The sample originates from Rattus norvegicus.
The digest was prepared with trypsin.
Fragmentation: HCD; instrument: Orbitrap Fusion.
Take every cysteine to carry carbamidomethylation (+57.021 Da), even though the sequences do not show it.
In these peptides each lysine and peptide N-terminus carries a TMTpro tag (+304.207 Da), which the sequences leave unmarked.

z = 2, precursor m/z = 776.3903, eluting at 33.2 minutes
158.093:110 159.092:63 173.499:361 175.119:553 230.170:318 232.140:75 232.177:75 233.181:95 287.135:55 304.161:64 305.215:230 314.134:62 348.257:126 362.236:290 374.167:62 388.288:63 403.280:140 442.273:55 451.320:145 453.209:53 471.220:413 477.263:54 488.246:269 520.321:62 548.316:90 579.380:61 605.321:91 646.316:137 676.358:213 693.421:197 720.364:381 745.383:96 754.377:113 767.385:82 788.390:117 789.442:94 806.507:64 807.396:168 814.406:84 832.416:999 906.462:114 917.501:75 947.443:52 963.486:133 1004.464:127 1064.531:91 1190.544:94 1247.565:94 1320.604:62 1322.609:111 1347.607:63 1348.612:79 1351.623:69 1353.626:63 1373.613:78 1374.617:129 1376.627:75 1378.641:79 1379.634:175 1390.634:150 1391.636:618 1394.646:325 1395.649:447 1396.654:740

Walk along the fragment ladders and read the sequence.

Precursor m/z = 776.3903, charge = 2+, neutral mass = 1550.766 Da.

y ladder as read from the C-terminus, with water plus a proton (19.018) as the base:
y1 175.119: +156.101 = R
y2 304.161: +129.042 = E
y4 488.246: +184.085 = a mass that would fit P + S
y6 646.316: +158.070 = a mass that would fit A + S, or G + T
y7 745.383: +99.067 = V
y8 832.416: +87.033 = S
y9 947.443: +115.027 = D
y10 1004.464: +57.021 = G
y11 1190.544: +186.080 = W
Taking the last y ion from MH+ leaves 361.23 = G with the terminal +304.21

b-ion ladder, read starting at the N-terminus, from a single proton (1.007):
b1 362.236: +361.229 = G with the terminal +304.21
b2 548.316: +186.080 = W
b4 720.364: +172.048 = a mass that would fit D + G
b5 807.396: +87.032 = S
b6 906.462: +99.066 = V
b7 963.486: +57.024 = G
b8 1064.531: +101.045 = T

Putting the steps together: GWGDSVGT[184.085]ER. This is not a full sequence.

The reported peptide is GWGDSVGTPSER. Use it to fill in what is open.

- PS: calculated 184.085, observed 184.085
Peptide mass: 1550.765 Da (calculated).

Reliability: very high, 99%
Marked peaks: y1 175.119 | y2 304.161 | y4 488.246 | y6 646.316 | y7 745.383 | y8 832.416 | y9 947.443 | y10 1004.464 | y11 1190.544 | b1 362.236 | b2 548.316 | b4 720.364 | b5 807.396 | b6 906.462 | b7 963.486 | b8 1064.531 | y1-NH3 158.093 | y2-NH3 287.135 | y3-NH3 374.167 | y4-NH3 471.220 | y8-H2O 814.406 | a2 520.321 | parent-H2O^2 767.385 | int. PSE 314.134 | imm. W 159.092 | tag ion 305.215